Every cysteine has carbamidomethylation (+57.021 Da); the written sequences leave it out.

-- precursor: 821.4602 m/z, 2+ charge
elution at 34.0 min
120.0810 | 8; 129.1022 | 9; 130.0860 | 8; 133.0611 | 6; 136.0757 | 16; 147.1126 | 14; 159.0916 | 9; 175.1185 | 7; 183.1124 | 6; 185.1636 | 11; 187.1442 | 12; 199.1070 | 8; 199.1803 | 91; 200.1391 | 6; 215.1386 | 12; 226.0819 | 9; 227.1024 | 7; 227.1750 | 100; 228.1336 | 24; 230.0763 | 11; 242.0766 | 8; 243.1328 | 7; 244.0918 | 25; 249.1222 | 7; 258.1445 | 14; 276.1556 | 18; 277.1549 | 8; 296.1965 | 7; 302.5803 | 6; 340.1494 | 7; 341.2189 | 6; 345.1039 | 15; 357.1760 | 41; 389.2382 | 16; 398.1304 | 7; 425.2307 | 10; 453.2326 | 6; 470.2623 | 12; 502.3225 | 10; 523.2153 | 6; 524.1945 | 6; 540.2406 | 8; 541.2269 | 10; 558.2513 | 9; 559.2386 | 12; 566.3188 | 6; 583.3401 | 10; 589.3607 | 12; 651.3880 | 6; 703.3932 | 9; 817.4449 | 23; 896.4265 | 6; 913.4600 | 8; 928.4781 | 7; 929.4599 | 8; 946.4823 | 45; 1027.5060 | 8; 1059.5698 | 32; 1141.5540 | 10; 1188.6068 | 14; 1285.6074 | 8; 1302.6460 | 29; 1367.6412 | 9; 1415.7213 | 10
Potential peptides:
1) LLINEIENNSLIEK (prob. 99%)
Modified residues: none
Elemental formula: C72H124N18O25
Theoretical neutral mass: 1640.8985 Da
Precursor error: +4.5 ppm
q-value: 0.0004
Source protein: VPS13 domain-containing protein, putative (PF3D7_1346400, C0H5H6)
Location: 3755-3768
Neutral mass: 1640.906 Da
Identified fragments: 147.1126: y1; 276.1556: y2; 389.2382: y3; 502.3225: y4; 589.3607: y5; 703.3932: y6; 817.4449: y7; 946.4823: y8; 1059.5698: y9; 1188.6068: y10; 1302.6460: y11; 1415.7213: y12; 227.1750: b2; 583.3401: b5; 129.1022: y1-H2O; 130.0860: y1-NH3; 258.1445: y2-H2O; 928.4781: y8-H2O; 929.4599: y8-NH3; 1285.6074: y11-NH3; 566.3188: b5-NH3; 199.1803: a2; 200.1391: IN-CO internal; 215.1386: EI-CO internal; 226.0819: NE-H2O internal; 228.1336: IN internal; 243.1328: EI internal; 244.0918: NE internal; 341.2189: LIN internal; 357.1760: INE internal; 470.2623: LINE internal

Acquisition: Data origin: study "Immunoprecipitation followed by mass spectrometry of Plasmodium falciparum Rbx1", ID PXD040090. Taxonomy: Plasmodium falciparum 3D7. Conditions of this sample: treatment: Myc-Trap immunoprecipitation; extract: anti-Myc immunoprecipitate eluate. Protease: trypsin. Which instrument and fragmentation? Q Exactive HF and HCD.